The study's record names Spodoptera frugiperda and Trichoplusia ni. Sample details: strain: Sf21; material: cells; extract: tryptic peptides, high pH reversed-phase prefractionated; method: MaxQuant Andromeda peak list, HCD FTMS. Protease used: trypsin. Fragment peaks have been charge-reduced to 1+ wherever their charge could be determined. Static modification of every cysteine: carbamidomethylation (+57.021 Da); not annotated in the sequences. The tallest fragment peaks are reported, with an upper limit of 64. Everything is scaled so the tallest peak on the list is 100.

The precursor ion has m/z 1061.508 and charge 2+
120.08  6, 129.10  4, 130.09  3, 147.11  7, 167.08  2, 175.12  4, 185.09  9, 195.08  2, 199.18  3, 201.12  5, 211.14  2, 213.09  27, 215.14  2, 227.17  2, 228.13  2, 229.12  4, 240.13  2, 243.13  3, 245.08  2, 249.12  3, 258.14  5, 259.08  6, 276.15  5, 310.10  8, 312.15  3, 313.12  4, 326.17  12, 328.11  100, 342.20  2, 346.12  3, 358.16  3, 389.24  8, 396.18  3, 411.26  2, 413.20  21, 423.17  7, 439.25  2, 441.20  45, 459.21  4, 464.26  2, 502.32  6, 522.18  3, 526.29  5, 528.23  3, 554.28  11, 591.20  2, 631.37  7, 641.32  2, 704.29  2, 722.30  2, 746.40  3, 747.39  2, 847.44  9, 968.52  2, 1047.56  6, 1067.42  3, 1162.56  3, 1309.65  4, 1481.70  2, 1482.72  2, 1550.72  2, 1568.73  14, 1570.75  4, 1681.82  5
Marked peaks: immonium F (120.08) | y1-H2O (129.10) | y1-NH3 (130.09) | y1 (147.11) | a2 (185.09) | b2-H2O (195.08) | internal-LI-CO (199.18) | internal-IS (201.12) | b2 (213.09) | internal-IT (215.14) | internal-LI (227.17) | internal-DL (229.12) | internal-EI (243.13) | internal-DE (245.08) | y2-H2O (258.14) | y2 (276.15) | b3-H2O (310.10) | internal-PDL (326.17) | b3 (328.11) | internal-DLI (342.20) | internal-TDE (346.12) | internal-DEI (358.16) | y3 (389.24) | a4 (413.20) | internal-PDLI (439.25) | b4 (441.20) | internal-ITDE (459.21) | y4 (502.32) | a5 (526.29) | b5 (554.28) | y5 (631.37) | b6 (641.32) | y6 (746.40) | y7 (847.44) | y9 (1047.56) | y11 (1309.65) | y13 (1481.70) | y13 isotope (1482.72) | y14-H2O (1550.72) | y14 (1568.73) | y15 (1681.82)
Call: DPDLISGDFDSITDEILEK (prob. 99%)
PTMs: none
Chemical formula: C92H144N20O37
Matched intensity: 85%
Precursor neutral mass: 2121.001 Da
Order not fixed by the main ion series: D1-P2, G7-D8, F9-D10, S11-I12